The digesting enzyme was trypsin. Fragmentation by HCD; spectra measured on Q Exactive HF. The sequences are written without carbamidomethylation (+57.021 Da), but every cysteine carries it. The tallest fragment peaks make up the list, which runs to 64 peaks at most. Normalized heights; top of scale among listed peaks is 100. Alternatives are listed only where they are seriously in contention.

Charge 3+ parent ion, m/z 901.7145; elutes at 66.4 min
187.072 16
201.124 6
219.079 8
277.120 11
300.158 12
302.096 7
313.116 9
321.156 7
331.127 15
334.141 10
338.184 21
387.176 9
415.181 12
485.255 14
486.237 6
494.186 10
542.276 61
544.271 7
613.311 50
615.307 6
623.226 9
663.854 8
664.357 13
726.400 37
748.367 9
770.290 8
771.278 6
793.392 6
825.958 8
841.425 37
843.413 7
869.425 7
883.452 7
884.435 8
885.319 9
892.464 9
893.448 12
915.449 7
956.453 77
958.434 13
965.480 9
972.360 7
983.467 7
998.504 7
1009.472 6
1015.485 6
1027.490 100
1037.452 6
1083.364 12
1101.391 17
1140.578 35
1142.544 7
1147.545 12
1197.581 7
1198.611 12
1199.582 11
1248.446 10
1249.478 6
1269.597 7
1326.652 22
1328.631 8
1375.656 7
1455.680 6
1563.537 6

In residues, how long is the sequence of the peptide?
The peptide is 23 residues long.

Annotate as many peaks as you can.
338.18 -> y2 +YR; 485.26 -> y3 +F; 542.28 -> y4 +G; 613.31 -> y5 +A; 726.40 -> y6 +L; 841.43 -> y7 +D; 956.45 -> y8 +D; 1027.49 -> y9 +A; 1140.58 -> y10 +L; 1269.60 -> y11 +E; 1326.65 -> y12 +G; 1455.68 -> y13 +E; 331.13 -> b3 +DSQ; 494.19 -> b4 +Y; 623.23 -> b5 +E; 1101.39 -> b9; 1248.45 -> b10 +F; 1563.54 -> b13 +EGE; 321.16 -> y2-NH3; 1009.47 -> y9-H2O; 958.43 -> y17-H2O++; 313.12 -> b3-H2O; 1083.36 -> b9-H2O; 187.07 -> internal EG; 277.12 -> internal EF; 300.16 -> internal GEL; 334.14 -> internal FEG

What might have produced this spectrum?
DSQYEM(ox)DSEFEGELADDLAGFYR
P(correct): 0.99

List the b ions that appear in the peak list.
b3, b4, b5, b9, b10 and b13.

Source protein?
Aminopeptidase N (ANPEP, P15144), residues 173 to 195.